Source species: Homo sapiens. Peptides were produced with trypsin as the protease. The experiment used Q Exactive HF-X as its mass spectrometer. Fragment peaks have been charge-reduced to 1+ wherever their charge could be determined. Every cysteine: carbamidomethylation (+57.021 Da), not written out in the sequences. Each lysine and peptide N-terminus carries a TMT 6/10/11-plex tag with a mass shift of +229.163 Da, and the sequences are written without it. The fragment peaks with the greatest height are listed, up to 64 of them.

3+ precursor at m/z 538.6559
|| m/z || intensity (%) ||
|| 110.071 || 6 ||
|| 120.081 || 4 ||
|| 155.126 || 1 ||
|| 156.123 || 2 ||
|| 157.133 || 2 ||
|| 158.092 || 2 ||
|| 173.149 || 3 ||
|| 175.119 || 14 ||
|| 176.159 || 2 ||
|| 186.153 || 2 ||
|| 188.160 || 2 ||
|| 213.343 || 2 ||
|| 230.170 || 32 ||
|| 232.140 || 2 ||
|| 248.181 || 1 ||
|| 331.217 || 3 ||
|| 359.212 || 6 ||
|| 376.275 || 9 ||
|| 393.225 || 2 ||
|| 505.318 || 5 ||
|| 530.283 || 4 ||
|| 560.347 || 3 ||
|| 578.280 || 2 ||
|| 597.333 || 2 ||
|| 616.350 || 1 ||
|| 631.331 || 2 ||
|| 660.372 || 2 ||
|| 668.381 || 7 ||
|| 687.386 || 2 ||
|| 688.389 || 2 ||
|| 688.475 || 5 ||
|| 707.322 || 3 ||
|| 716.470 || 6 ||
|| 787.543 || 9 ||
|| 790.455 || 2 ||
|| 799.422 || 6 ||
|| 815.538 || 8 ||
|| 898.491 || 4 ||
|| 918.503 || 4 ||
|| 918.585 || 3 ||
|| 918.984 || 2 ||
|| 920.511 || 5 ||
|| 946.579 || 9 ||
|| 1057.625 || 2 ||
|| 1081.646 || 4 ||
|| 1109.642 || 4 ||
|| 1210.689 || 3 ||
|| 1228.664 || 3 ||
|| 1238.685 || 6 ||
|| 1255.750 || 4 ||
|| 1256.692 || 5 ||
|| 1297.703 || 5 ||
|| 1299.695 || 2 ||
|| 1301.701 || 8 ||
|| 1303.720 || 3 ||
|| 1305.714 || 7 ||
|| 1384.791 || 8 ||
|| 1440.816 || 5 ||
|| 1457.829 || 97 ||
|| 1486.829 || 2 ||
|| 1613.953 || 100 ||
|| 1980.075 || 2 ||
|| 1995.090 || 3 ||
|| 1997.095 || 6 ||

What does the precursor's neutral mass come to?
The calculation (m/z − 1.00728) × 3 returns 1612.946 Da.

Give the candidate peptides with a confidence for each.
EKVMYEK, probability 99%

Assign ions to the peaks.
1613.953 parent+
230.170 intact tag
946.579 b4+
376.275 y1+
787.543 a3+
815.538 b3+
668.381 y3+
799.422 y4+
716.470 b2+
359.212 b1+
1238.685 b6+
505.318 y2+
688.475 a2+
1081.646 a5+
1255.750 y6+
1109.642 b5+
898.491 y5+
331.217 a1+
918.585 a4+
1210.689 a6+

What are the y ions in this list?
y1, y2, y3, y4, y5 and y6.

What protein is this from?
Tubulin-specific chaperone A (TBCA, O75347), residues 22 to 28.

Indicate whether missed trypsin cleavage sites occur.
missed=1; after K2.